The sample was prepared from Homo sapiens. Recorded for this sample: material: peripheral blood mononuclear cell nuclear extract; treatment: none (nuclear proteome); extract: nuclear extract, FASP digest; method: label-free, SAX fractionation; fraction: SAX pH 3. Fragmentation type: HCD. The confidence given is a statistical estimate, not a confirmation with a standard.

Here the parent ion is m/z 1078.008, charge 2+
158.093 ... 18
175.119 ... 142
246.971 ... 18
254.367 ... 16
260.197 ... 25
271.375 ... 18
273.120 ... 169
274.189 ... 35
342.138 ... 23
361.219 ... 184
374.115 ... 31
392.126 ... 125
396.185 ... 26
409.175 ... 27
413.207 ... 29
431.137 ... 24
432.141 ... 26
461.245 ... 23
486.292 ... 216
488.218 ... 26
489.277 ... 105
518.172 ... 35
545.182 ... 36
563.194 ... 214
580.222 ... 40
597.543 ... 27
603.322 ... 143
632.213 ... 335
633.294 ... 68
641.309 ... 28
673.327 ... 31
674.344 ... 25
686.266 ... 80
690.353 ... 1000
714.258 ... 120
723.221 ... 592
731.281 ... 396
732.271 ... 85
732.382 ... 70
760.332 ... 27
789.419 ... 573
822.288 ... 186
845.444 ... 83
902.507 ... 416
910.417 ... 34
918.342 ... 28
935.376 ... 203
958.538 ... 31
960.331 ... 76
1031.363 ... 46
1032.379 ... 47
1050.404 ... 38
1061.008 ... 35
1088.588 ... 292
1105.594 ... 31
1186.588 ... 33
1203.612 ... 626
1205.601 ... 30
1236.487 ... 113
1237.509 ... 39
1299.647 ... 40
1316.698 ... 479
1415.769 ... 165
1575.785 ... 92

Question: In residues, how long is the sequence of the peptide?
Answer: 18 amino acid residues.

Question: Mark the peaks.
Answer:
ion	m/z
y1-17	158.093
y1	175.119
int. TGN	273.120
y2	274.189
y3	361.219
int. C(cam)VID	488.218
y4	489.277
b5-17	563.194
b5	580.222
y5	603.322
y6-17	673.327
y6	690.353
b6-17	723.221
y7	789.419
b7-17	822.288
y8	902.507
b8-17	935.376
b9-17	1050.404
y9	1088.588
y10-17	1186.588
y10	1203.612
b10-17	1236.487
y11	1316.698
y12	1415.769
y13	1575.785

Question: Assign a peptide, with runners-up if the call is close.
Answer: C(cam)FTGNC(cam)VIDWLVSNQSVR, 99%

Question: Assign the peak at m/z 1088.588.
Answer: For m/z 1088.588, the assignment is y9: the last 9 residues (WLVSNQSVR), charge 1+.

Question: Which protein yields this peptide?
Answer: Pleckstrin (PLEK, P08567), residues 155 to 172.